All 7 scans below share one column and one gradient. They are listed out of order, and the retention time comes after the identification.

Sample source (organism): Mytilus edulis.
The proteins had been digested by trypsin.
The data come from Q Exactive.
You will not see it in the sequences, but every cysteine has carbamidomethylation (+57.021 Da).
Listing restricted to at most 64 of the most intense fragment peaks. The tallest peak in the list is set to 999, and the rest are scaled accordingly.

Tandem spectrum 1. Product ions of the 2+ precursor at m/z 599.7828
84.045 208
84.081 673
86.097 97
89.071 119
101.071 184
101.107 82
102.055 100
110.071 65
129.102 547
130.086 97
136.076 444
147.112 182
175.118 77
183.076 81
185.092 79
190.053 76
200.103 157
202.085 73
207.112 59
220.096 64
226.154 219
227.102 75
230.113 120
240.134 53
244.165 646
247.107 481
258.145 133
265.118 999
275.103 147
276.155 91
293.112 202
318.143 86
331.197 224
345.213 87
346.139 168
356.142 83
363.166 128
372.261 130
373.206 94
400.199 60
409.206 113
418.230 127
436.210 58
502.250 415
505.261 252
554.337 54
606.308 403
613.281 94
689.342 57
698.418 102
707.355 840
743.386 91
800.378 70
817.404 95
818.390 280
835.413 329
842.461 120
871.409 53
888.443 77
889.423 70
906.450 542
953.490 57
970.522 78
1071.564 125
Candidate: EYAQTTSSSPK
Chance of being right: 0.99
Matched peaks: 84.05 Imm-E-18, 84.08 Imm-K-17, 101.07 Imm-Q, 101.11 Imm-K, 102.06 a1, 129.10 y1-18, 130.09 y1-17, 136.08 Imm-Y, 147.11 y1, 185.09 internal-SP, 200.10 internal-AQ, 226.15 y2-18, 230.11 internal-QT, 244.17 y2, 265.12 a2, 275.10 b2-18, 293.11 b2, 331.20 y3, 346.14 b3-18, 363.17 internal-YAQ, 409.21 y8-18^2+, 418.23 y4, 505.26 y5, 606.31 y6, 689.34 y7-18, 707.36 y7, 817.40 y8-18, 818.39 y8-17, 835.41 y8, 888.44 y9-18, 889.42 y9-17, 906.45 y9
Elution time: 16.1 minutes

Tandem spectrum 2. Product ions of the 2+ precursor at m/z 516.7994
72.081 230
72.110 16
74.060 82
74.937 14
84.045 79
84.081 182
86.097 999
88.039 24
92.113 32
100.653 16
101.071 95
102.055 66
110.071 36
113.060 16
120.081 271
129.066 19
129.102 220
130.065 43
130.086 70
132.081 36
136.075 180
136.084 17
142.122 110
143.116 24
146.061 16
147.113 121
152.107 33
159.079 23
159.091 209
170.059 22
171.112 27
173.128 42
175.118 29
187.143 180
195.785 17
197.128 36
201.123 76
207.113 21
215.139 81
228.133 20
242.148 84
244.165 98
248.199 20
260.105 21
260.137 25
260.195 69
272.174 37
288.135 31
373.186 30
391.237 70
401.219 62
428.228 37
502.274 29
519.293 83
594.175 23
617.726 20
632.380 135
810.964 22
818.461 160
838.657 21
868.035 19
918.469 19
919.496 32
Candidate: LTWLQMLK
Chance of being right: 0.99
Matched peaks: 74.06 Imm-T, 84.05 Imm-Q-17, 84.08 Imm-K-17, 86.10 Imm-L/I, 101.07 Imm-Q, 129.10 y1-18, 130.09 y1-17, 147.11 y1, 159.09 Imm-W, 187.14 a2, 197.13 b2-18, 215.14 b2, 242.15 internal-LQ, 260.11 internal-QM, 260.14 internal-TW-28, 260.20 y2, 288.14 internal-TW, 391.24 y3, 401.22 b3, 428.23 internal-WLQ, 502.27 y4-17, 519.29 y4, 632.38 y5, 818.46 y6, 919.50 y7
Elution time: 110.8 minutes

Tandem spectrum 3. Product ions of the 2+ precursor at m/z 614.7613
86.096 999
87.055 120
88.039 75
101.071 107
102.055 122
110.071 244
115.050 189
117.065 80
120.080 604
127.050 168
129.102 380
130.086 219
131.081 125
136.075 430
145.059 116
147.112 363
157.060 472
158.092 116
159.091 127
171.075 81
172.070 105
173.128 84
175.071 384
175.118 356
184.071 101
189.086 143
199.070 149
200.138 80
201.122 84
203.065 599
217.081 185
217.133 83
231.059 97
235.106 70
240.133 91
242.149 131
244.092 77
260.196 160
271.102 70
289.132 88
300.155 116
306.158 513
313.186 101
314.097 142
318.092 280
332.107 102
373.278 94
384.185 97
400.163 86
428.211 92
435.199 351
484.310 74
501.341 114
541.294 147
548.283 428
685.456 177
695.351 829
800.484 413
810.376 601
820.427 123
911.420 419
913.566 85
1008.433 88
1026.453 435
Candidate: SDDTDFIEMR
Chance of being right: 0.99
Matched peaks: 86.10 Imm-L/I, 88.04 Imm-D, 102.06 Imm-E, 120.08 Imm-F, 158.09 y1-17, 175.07 a2, 175.12 y1, 189.09 internal-DT-28, 199.07 internal-DT-18, 203.07 b2, 217.08 internal-DT, 231.06 internal-DD, 289.13 y2-17, 306.16 y2, 314.10 internal-DDT-18, 318.09 b3, 332.11 internal-DDT, 435.20 y3, 548.28 y4, 695.35 y5, 810.38 y6, 911.42 y7, 1008.43 y8-18, 1026.45 y8
Elution time: 86.7 minutes

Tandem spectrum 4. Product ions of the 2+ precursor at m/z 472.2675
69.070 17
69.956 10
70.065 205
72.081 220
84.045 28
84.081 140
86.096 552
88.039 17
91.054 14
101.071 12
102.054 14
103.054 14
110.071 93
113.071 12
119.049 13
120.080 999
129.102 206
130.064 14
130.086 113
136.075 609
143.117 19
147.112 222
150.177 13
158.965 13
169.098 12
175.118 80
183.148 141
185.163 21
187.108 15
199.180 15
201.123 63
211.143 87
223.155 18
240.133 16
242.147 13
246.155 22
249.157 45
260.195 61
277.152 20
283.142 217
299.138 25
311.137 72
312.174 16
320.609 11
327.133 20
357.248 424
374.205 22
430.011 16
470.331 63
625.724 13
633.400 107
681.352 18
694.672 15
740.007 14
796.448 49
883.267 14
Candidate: FYYLPIK
Chance of being right: 0.99
Matched peaks: 70.07 Imm-P, 84.08 Imm-K-17, 86.10 Imm-L/I, 120.08 Imm-F, 129.10 y1-18, 130.09 y1-17, 136.08 Imm-Y, 147.11 y1, 183.15 internal-LP-28, 211.14 internal-LP, 249.16 internal-YL-28, 260.20 y2, 277.15 internal-YL, 283.14 a2, 299.14 internal-YY-28, 311.14 b2, 327.13 internal-YY, 357.25 y3, 374.21 internal-YLP, 470.33 y4, 633.40 y5, 796.45 y6
Elution time: 88.4 minutes

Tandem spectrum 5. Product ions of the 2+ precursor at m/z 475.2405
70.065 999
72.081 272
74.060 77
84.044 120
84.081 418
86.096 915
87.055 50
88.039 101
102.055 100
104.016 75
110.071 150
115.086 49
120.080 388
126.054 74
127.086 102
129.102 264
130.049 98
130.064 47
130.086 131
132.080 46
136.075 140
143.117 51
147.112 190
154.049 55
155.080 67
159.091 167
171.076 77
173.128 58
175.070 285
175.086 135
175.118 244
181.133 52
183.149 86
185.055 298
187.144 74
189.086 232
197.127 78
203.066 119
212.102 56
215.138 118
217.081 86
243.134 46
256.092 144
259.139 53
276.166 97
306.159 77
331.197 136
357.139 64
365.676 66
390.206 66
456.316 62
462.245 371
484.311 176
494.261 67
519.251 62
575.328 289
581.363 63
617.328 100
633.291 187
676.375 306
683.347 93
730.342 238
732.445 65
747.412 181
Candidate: DSATLWTR
Chance of being right: 0.99
Matched peaks: 74.06 Imm-T, 86.10 Imm-L/I, 88.04 a1, 159.09 Imm-W, 175.07 a2, 175.12 y1, 185.06 b2-18, 203.07 b2, 256.09 b3-18, 259.14 y2-17, 276.17 y2, 357.14 b4-18, 462.25 y3, 575.33 y4, 676.38 y5, 747.41 y6
Another precursor seems to contribute: KIEIPLPNEQSR/3 at m/z 475.27, with 390.21 y3, 484.31 b4, 519.25 y4, 581.36 b5, 633.29 y5, 730.34 y6
Elution time: 68.4 minutes

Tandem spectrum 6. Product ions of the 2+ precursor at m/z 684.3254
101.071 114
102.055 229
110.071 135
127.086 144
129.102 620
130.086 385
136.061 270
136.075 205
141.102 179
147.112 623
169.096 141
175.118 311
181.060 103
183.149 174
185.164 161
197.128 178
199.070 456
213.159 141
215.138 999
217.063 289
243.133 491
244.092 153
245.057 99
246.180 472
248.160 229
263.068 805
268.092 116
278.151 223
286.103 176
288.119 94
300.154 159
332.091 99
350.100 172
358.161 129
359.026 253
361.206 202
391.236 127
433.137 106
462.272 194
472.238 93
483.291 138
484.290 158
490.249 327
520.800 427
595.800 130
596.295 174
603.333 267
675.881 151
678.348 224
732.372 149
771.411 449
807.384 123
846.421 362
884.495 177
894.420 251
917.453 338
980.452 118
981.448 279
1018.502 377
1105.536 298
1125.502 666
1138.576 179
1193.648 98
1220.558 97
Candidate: LEGSSSESEALMK
Chance of being right: 0.90
Matched peaks: 102.06 Imm-E, 129.10 y1-18, 130.09 y1-17, 147.11 y1, 215.14 a2, 243.13 b2, 278.15 y2, 288.12 internal-SEA, 300.15 b3, 391.24 y3, 462.27 y4, 678.35 y6, 807.38 y7, 894.42 y8, 981.45 y9, 1125.50 y11
Another precursor seems to contribute: M(ox)DSTANEIEDVK/2 at m/z 684.30, with 246.18 y2, 263.07 b2, 350.10 b3, 361.21 y3, 490.25 y4, 603.33 y5, 732.37 y6, 846.42 y7, 917.45 y8, 1018.50 y9, 1105.54 y10, 1220.56 y11
Elution time: 49.8 minutes

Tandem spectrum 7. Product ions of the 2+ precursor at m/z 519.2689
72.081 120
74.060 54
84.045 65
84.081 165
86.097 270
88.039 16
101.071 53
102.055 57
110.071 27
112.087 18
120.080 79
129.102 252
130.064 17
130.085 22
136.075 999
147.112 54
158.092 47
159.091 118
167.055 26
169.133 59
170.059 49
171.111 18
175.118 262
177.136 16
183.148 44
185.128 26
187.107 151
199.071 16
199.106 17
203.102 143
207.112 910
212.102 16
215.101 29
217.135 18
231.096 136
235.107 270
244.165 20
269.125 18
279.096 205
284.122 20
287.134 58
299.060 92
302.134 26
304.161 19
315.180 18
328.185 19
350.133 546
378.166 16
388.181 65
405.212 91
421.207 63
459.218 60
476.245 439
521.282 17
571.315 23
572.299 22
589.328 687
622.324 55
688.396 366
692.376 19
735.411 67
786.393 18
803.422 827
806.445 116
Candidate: AYDVLATER
Chance of being right: 0.99
Matched peaks: 72.08 Imm-V, 74.06 Imm-T, 84.05 Imm-E-18, 86.10 Imm-L/I, 88.04 Imm-D, 102.06 Imm-E, 112.09 Imm-R-17, 136.08 Imm-Y, 158.09 y1-17, 175.12 y1, 185.13 internal-LA, 187.11 internal-DV-28, 203.10 internal-TE-28, 207.11 a2, 215.10 internal-DV, 231.10 internal-TE, 235.11 b2, 279.10 internal-YD, 284.12 internal-ATE-18, 287.13 y2-17, 302.13 internal-ATE, 304.16 y2, 328.19 internal-DVL, 350.13 b3, 378.17 internal-YDV, 388.18 y3-17, 405.21 y3, 459.22 y4-17, 476.25 y4, 571.32 y5-18, 572.30 y5-17, 589.33 y5, 688.40 y6, 786.39 y7-17, 803.42 y7
Elution time: 59.4 minutes